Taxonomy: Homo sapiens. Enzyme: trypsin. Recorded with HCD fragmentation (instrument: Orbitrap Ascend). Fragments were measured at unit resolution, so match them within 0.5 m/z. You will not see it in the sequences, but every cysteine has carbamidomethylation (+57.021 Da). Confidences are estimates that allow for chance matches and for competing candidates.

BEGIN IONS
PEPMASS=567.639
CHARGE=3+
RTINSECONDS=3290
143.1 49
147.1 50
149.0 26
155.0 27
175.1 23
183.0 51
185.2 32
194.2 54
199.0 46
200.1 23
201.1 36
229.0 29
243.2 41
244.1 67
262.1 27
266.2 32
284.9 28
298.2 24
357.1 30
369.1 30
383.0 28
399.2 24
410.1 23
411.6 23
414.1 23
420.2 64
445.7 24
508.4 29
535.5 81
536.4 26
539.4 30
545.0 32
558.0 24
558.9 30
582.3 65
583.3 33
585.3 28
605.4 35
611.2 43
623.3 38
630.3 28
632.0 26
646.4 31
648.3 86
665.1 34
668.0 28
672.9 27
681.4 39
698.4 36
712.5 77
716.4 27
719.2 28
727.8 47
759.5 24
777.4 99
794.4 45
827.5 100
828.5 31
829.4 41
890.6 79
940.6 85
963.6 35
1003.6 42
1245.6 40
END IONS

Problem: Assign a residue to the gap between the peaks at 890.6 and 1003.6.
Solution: The residue matching the gap of 113.0 is leucine or isoleucine (L/I), residue mass 113.1.

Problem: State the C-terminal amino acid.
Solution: K (lysine).

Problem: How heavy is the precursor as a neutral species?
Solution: Neutral mass: 1699.895 Da; formula: (m/z − 1.00728) × 3.

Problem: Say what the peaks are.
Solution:
ion	m/z
y1 +K[Label:13C(6)15N(2)]	155.0
y3 +HQ	420.2
y4 +D	535.5
y5 +L	648.3
y6 +E	777.4
y7 +L	890.6
y7^2+	445.7
y8 +L	1003.6
y10 +NQ	1245.6
y10^2+	623.3
y11^2+ +V	672.9
y13^2+ +DQ	794.4
b2 +ID	229.0
b3 +Q	357.1
b6 +VNQ	698.4
y5-H2O	630.3
y6-H2O	759.5
a2	201.1
y4 isotope	536.4

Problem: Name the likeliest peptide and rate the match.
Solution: IDQVNQLLELDHQK[Label:13C(6)15N(2)]
ID confidence: 99%

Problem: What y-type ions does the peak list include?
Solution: y1, y3, y4, y5, y6, y7, y8, y10, y11 and y13.